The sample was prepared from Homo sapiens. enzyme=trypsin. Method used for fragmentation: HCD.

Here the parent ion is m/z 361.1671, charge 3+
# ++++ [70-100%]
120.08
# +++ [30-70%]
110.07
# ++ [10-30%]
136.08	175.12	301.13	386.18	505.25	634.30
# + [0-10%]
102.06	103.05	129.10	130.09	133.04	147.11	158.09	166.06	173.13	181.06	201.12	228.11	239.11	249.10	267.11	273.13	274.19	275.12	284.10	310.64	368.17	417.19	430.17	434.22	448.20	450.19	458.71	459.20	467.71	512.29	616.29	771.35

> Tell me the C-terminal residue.
Arginine, symbol R.

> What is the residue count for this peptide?
Residues: 8.

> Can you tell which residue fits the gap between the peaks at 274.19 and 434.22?
Subtraction gives 160.03, which matches the residue mass of cysteine (C) with carbamidomethylation (160.03).

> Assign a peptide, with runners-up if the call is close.
FYHEAC[Carbamidomethyl]VR, confident, 99%

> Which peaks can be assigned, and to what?
y1 175.12; y2 274.19; y3 434.22; y4 505.25; y5 634.30; y6 771.35; y6^2+ 386.18; y7^2+ 467.71; b3 448.20; y1-NH3 158.09; y3-NH3 417.19; y5-H2O 616.29; y7-H2O^2+ 458.71; y7-NH3^2+ 459.20; internal HE-CO 239.11; internal HE-H2O 249.10; internal HE 267.11; internal YH-CO 273.13; internal YH 301.13; internal YHE 430.17; imm E 102.06; imm H 110.07; imm F 120.08; imm C(cam) 133.04; imm Y 136.08

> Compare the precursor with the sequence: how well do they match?
Theory gives m/z 361.1676; the error is then -1.5 ppm.

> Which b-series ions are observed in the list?
b3.

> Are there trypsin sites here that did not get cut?
Count: 0.

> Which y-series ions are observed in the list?
y1, y2, y3, y4, y5, y6 and y7.